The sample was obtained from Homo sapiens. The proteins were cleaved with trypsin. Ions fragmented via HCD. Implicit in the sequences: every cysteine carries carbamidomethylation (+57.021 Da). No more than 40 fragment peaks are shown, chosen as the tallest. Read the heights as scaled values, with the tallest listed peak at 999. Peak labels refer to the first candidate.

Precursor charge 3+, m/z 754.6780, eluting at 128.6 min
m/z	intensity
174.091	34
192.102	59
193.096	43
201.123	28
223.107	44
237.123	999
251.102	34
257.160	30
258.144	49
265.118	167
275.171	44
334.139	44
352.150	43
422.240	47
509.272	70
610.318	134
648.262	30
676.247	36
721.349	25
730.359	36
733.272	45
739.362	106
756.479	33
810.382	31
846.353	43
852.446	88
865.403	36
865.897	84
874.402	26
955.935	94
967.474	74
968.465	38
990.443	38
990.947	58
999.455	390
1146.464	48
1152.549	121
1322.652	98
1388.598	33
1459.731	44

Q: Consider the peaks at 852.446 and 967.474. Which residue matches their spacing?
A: The gap equals 115.028 and corresponds to aspartate (D), which has a residue mass of 115.027.

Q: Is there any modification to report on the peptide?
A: No, none.

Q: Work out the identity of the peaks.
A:
* 237.12 = a2
* 999.46 = y17^2
* 265.12 = b2
* 610.32 = y5
* 1152.55 = y10
* 739.36 = y6
* 1322.65 = y12
* 955.94 = y16^2
* 852.45 = y7
* 865.90 = y15-NH3^2
* 967.47 = y8
* 509.27 = y4
* 990.95 = y17-NH3^2
* 258.14 = y2-NH3
* 422.24 = y3
* 275.17 = y2
* 223.11 = int. YS-CO
* 334.14 = b3-H2O
* 1459.73 = y13
* 352.15 = b3
* 990.44 = y17-H2O^2
* 865.40 = y15-H2O^2
* 730.36 = y13^2
* 251.10 = int. YS
* 810.38 = y14^2
* 257.16 = y2-H2O
* 874.40 = y15^2
* 721.35 = y6-H2O

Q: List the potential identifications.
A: TYSYQCHGLGQDLETSFQK, probability 0.99

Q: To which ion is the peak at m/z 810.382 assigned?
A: mz=810.382; ion=y14^2; description=the last 14 residues (CHGLGQDLETSFQK), charge 2+

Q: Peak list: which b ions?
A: b2 and b3.

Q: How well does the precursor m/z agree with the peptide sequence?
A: From the calculated m/z, 754.6759, an error of +2.8 ppm follows.

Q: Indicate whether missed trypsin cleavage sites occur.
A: The peptide contains none.